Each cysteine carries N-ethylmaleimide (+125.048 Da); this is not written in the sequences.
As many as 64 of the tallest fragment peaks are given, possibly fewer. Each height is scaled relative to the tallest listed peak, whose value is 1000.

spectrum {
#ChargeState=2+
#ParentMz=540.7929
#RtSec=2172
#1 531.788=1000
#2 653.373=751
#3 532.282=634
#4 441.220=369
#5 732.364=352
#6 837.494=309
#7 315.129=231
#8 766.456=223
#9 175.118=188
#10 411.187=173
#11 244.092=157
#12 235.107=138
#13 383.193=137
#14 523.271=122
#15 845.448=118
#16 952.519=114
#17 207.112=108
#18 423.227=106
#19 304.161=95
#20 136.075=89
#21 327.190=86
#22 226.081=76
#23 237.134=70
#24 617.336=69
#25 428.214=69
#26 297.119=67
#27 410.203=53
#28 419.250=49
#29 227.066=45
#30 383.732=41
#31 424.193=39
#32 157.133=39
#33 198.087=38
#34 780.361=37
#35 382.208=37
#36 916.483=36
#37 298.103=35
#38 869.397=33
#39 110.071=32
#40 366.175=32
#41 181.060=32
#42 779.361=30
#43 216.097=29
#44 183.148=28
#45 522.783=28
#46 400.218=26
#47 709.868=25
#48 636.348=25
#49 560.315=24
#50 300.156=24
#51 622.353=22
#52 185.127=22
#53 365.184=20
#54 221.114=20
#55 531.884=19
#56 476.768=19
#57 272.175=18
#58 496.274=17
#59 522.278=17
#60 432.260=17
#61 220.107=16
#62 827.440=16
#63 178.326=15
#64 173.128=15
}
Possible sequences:
1. QDAILVHER - high, 99%
Modifications: none | Elemental formula: C46H77N15O15 | Calculated monoisotopic mass: 1079.5724 Da | Error: -1.0 ppm | Intensity explained: 75% | Precursor neutral mass: 1079.571 Da | Order taken from the database: L5-V6
Fragment matches:
m/z 175.118: y1
m/z 304.161: y2
m/z 441.220: y3
m/z 653.373: y5
m/z 327.190: y5(2+)
m/z 766.456: y6
m/z 383.732: y6(2+)
m/z 837.494: y7
m/z 419.250: y7(2+)
m/z 952.519: y8
m/z 476.768: y8(2+)
m/z 244.092: b2
m/z 315.129: b3
m/z 428.214: b4
m/z 424.193: y3-NH3
m/z 522.278: y4-H2O
m/z 636.348: y5-NH3
m/z 226.081: b2-H2O
m/z 227.066: b2-NH3
m/z 297.119: b3-H2O
m/z 298.103: b3-NH3
m/z 410.203: b4-H2O
m/z 411.187: b4-NH3
m/z 622.353: b6-H2O
m/z 216.097: a2
m/z 400.218: a4
m/z 531.788: precursor-H2O(2+)
m/z 532.282: precursor-NH3(2+)
m/z 157.133: internal-AI-CO
m/z 185.127: internal-AI
m/z 237.134: internal-VH
m/z 300.156: internal-DAI
m/z 366.175: internal-VHE
m/z 110.071: imm. H

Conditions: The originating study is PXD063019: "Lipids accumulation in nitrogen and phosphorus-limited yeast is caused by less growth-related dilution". Species in the dataset: Yarrowia lipolytica and Rhodotorula toruloides. Sample details: strain: IFO0880; material: cells; method: label-free data-dependent acquisition, Orbitrap Fusion Lumos. The digest was prepared with trypsin. Fragmentation | HCD.